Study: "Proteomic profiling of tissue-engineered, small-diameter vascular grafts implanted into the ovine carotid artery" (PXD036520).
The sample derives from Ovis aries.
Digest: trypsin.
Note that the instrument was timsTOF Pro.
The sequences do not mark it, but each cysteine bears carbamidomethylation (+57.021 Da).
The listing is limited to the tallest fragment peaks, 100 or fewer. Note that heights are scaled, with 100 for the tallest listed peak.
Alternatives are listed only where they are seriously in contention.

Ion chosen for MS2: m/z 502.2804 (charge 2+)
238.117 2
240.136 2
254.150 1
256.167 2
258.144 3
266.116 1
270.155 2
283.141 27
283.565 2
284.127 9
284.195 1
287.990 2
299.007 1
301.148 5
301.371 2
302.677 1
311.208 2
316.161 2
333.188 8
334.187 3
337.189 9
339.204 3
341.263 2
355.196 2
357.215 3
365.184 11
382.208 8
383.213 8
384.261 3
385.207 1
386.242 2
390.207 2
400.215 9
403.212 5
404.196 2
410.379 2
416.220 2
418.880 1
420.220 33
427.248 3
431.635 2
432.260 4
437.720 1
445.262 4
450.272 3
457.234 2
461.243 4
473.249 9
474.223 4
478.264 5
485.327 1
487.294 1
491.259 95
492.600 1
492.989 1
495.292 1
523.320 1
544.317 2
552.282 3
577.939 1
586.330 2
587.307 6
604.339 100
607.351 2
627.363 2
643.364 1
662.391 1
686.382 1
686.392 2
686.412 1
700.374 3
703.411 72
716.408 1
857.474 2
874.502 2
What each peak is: [(333.188, "y3 +SAR"), (420.220, "y4 +S"), (491.259, "y5 +A"), (604.339, "y6 +L"), (302.677, "y6(2+)"), (703.411, "y7 +V"), (874.502, "y8 +K[Carbamyl]"), (301.148, "b2 +EK[Carbamyl]"), (400.215, "b3 +V"), (316.161, "y3-NH3"), (473.249, "y5-H2O"), (474.223, "y5-NH3"), (586.330, "y6-H2O"), (587.307, "y6-NH3"), (686.382, "y7-NH3"), (857.474, "y8-NH3"), (283.141, "b2-H2O"), (284.127, "b2-NH3"), (382.208, "b3-H2O"), (495.292, "b4-H2O"), (284.195, "VLA internal"), (384.261, "K[Carbamyl]VL internal")]
Best match: EK[Carbamyl]VLASSAR (prob. 80%); [Carbamyl]-EKVLASSAR (prob. 10%)
These differ only in where the modification sits.
Measured neutral mass: 1002.546 Da